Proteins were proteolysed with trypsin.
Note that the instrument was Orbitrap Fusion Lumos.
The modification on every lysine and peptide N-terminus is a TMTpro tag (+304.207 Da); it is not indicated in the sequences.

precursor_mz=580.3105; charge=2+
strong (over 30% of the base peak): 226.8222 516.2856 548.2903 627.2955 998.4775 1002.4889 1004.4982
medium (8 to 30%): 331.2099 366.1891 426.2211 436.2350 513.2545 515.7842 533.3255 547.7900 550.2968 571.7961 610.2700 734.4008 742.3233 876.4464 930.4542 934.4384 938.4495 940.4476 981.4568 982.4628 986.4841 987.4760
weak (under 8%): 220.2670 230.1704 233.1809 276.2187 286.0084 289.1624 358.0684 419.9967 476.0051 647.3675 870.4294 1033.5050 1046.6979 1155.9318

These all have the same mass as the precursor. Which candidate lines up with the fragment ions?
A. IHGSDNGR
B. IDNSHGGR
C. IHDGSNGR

IDNSHGGR (B).

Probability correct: 99%
Identified fragments: y3 (289.1624), y4 (426.2211), b5(2+) (436.2350), y5 (513.2545), b2 (533.3255), p-NH3(2+) (571.7961), y6-NH3 (610.2700), y6 (627.2955), b3 (647.3675), b4 (734.4008), y7 (742.3233)